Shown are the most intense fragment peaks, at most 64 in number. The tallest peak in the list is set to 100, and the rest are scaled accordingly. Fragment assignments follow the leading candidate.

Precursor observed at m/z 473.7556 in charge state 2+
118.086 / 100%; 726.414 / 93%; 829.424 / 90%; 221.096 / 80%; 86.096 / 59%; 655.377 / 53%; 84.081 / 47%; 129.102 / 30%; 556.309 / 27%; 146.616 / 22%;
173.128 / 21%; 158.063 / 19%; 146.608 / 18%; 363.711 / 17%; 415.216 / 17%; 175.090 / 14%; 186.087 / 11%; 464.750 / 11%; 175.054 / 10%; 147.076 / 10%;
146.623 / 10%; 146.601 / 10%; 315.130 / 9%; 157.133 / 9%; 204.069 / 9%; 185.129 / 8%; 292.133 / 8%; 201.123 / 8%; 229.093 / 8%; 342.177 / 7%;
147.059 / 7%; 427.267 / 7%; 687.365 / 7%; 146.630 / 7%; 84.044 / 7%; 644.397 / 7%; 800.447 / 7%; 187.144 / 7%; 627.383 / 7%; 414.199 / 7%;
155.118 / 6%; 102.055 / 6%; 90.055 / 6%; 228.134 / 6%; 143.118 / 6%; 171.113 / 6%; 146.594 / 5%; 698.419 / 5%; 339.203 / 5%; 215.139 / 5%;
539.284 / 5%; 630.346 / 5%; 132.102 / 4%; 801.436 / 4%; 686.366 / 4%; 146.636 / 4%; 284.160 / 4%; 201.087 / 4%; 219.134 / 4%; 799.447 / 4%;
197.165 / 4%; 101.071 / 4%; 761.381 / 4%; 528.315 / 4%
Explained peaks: [(118.086, "y1"), (221.096, "y2"), (292.133, "y3"), (427.267, "b4"), (556.309, "b5"), (655.377, "b6"), (726.414, "b7"), (363.711, "b7(2+)"), (829.424, "b8"), (415.216, "b8(2+)"), (339.203, "b3-17"), (539.284, "b5-17"), (528.315, "a5"), (627.383, "a6"), (698.419, "a7"), (464.750, "precursor-18(2+)"), (143.118, "int(VA-28)"), (147.059, "int(AC-28)"), (171.113, "int(VA)"), (175.054, "int(AC)"), (186.087, "int(NA)"), (201.087, "int(AE)"), (228.134, "int(LN)"), (315.130, "int(NAE)"), (414.199, "int(NAEV)"), (84.044, "imm(E-18)"), (84.081, "imm(K-17)"), (86.096, "imm(L/I)"), (102.055, "imm(E)")]
Top candidate: KLNAEVACV, near certain
Precursor error: +1.4 ppm; Share of listed intensity explained: 70%; Backbone bonds with an ion: 5 of 8; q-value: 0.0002; Protein: General transcription factor II-I repeat domain-containing protein 1 (GTF2IRD1, Q9UHL9); Measured neutral mass: 945.497 Da; Order taken from the database: K1-A4

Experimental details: The sample was prepared from Homo sapiens. Sample conditions: run type: fraction series; strain: SK-N-MC expressing HLA-A*02:01; material: cells; health: Ewing sarcoma; treatment: interferon gamma; dose: 100 IU/mL; time: 24 h; extract: HLA class I peptides (bb7.2 immunoprecipitation); fraction: 6. Protease digestion: not performed. Fragmentation was carried out by HCD, with Orbitrap Fusion as the instrument.